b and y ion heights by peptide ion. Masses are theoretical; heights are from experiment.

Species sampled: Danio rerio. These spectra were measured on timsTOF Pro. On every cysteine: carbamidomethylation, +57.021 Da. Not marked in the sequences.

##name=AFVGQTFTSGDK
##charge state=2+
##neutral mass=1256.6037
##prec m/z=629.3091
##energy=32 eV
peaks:
moz 219.1128; I 49; label b2
moz 318.1812; I 51; label b3
moz 319.1612; I 13; label y3
moz 375.2027; I 62; label b4
moz 406.1932; I 100; label y4
moz 503.2613; I 60; label b5
moz 507.2409; I 55; label y5
moz 604.3090; I 76; label b6
moz 654.3093; I 36; label y6
moz 751.3774; I 29; label b7
moz 755.3570; I 31; label y7
moz 883.4156; I 44; label y8
moz 940.4371; I 31; label y9
moz 1039.5055; I 14; label y10
moz 1111.5055; I 14; label b11
$$$$

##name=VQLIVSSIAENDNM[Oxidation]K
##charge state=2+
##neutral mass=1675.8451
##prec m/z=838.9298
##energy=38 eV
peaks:
moz 228.1343; I 52; label b2
moz 341.2183; I 100; label b3
moz 408.1911; I 30; label y3
moz 454.3024; I 48; label b4
moz 523.2181; I 35; label y4
moz 553.3708; I 11; label b5
moz 637.2610; I 31; label y5
moz 766.3036; I 47; label y6
moz 837.3407; I 67; label y7
moz 1037.4568; I 42; label y9
$$$$

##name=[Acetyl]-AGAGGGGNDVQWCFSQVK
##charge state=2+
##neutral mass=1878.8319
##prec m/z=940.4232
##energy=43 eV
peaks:
moz 242.1135; I 50; label b3
moz 299.1350; I 63; label b4
moz 356.1565; I 33; label b5
moz 374.2398; I 26; label y3
moz 413.1779; I 32; label b6
moz 461.2718; I 100; label y4
moz 470.1994; I 24; label b7
moz 584.2423; I 49; label b8
moz 608.3402; I 33; label y5
moz 699.2693; I 48; label b9
moz 768.3709; I 40; label y6
moz 798.3376; I 65; label b10
moz 926.3962; I 41; label b11
moz 954.4502; I 27; label y7
moz 1082.5088; I 83; label y8
moz 1112.4756; I 27; label b12
moz 1524.6899; I 41; label y13
$$$$

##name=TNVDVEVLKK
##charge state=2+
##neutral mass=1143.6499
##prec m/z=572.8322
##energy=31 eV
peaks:
moz 216.0979; I 12; label b2
moz 275.2078; I 28; label y2
moz 315.1663; I 10; label b3
moz 388.2918; I 33; label y3
moz 430.1932; I 8; label b4
moz 487.3603; I 37; label y4
moz 529.2617; I 12; label b5
moz 616.4028; I 36; label y5
moz 658.3043; I 13; label b6
moz 715.4713; I 21; label y6
moz 757.3727; I 15; label b7
moz 830.4982; I 100; label y7
moz 870.4567; I 4; label b8
moz 929.5666; I 75; label y8
moz 1043.6095; I 14; label y9
$$$$

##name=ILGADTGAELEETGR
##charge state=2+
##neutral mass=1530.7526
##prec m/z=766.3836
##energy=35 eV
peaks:
moz 227.1754; I 36; label b2
moz 284.1969; I 41; label b3
moz 333.1881; I 8; label y3
moz 355.2340; I 38; label b4
moz 462.2307; I 62; label y4
moz 470.2609; I 32; label b5
moz 571.3086; I 44; label b6
moz 591.2733; I 100; label y5
moz 628.3301; I 30; label b7
moz 699.3672; I 28; label b8
moz 704.3574; I 70; label y6
moz 828.4098; I 15; label b9
moz 833.4000; I 48; label y7
moz 904.4371; I 27; label y8
moz 941.4938; I 7; label b10
moz 961.4585; I 75; label y9
moz 1062.5062; I 46; label y10
moz 1070.5364; I 23; label b11
moz 1177.5331; I 7; label y11
moz 1248.5703; I 44; label y12
moz 1305.5917; I 54; label y13
moz 1418.6758; I 6; label y14
$$$$

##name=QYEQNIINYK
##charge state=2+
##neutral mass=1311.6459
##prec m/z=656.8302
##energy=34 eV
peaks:
moz 292.1292; I 26; label b2
moz 310.1761; I 61; label y2
moz 421.1718; I 36; label b3
moz 424.2191; I 63; label y3
moz 537.3031; I 100; label y4
moz 549.2303; I 7; label b4
moz 650.3872; I 33; label y5
moz 663.2733; I 19; label b5
moz 764.4301; I 26; label y6
moz 776.3574; I 16; label b6
moz 889.4414; I 23; label b7
moz 892.4887; I 30; label y7
moz 1003.4843; I 6; label b8
moz 1021.5313; I 28; label y8
moz 1184.5946; I 6; label y9
$$$$

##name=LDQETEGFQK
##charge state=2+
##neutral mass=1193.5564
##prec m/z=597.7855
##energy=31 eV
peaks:
moz 229.1183; I 94; label b2
moz 275.1714; I 62; label y2
moz 357.1768; I 33; label b3
moz 422.2398; I 67; label y3
moz 479.2613; I 93; label y4
moz 486.2195; I 32; label b4
moz 587.2672; I 14; label b5
moz 608.3038; I 88; label y5
moz 709.3516; I 100; label y6
moz 716.3098; I 33; label b6
moz 773.3312; I 61; label b7
moz 838.3941; I 67; label y7
moz 920.3996; I 28; label b8
moz 966.4527; I 48; label y8
moz 1081.4796; I 14; label y9
$$$$

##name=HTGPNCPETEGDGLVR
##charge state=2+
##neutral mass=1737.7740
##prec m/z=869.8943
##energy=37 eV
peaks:
moz 239.1139; I 100; label b2
moz 274.1874; I 64; label y2
moz 296.1353; I 13; label b3
moz 444.2929; I 39; label y4
moz 507.2310; I 20; label b5
moz 559.3198; I 36; label y5
moz 616.3413; I 22; label y6
moz 667.2617; I 58; label b6
moz 846.4316; I 10; label y8
moz 893.3571; I 23; label b8
moz 1072.5270; I 23; label y10
moz 1443.6533; I 20; label y13
moz 1500.6747; I 20; label y14
$$$$

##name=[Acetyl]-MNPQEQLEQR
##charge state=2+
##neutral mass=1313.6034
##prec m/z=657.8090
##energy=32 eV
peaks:
moz 288.1013; I 16; label b2
moz 303.1775; I 48; label y2
moz 385.1540; I 15; label b3
moz 432.2201; I 100; label y3
moz 513.2126; I 24; label b4
moz 545.3042; I 80; label y4
moz 642.2552; I 7; label b5
moz 673.3628; I 13; label y5
moz 770.3138; I 5; label b6
moz 802.4053; I 51; label y6
moz 883.3978; I 21; label b7
moz 930.4639; I 24; label y7
moz 1027.5167; I 70; label y8
moz 1141.5596; I 7; label y9
$$$$

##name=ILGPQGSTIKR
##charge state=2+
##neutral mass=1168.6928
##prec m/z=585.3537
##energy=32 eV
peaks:
moz 227.1754; I 4; label b2
moz 284.1969; I 10; label b3
moz 303.2139; I 9; label y2
moz 416.2980; I 7; label y3
moz 509.3082; I 6; label b5
moz 517.3456; I 16; label y4
moz 566.3297; I 3; label b6
moz 604.3777; I 20; label y5
moz 661.3992; I 100; label y6
moz 754.4094; I 1; label b8
moz 789.4577; I 50; label y7
moz 886.5105; I 22; label y8
moz 943.5320; I 23; label y9
moz 995.5884; I 3; label b10
moz 1056.6160; I 9; label y10
$$$$

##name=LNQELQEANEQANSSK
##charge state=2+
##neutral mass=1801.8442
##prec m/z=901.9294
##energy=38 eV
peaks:
moz 228.1343; I 37; label b2
moz 234.1448; I 68; label y2
moz 321.1768; I 75; label y3
moz 356.1928; I 73; label b3
moz 435.2198; I 73; label y4
moz 485.2354; I 77; label b4
moz 506.2569; I 86; label y5
moz 598.3195; I 80; label b5
moz 634.3155; I 79; label y6
moz 726.3781; I 37; label b6
moz 763.3581; I 41; label y7
moz 855.4207; I 54; label b7
moz 877.4010; I 100; label y8
moz 926.4578; I 11; label b8
moz 948.4381; I 42; label y9
moz 1040.5007; I 12; label b9
moz 1077.4807; I 16; label y10
moz 1169.5433; I 49; label b10
moz 1205.5393; I 15; label y11
moz 1318.6233; I 70; label y12
$$$$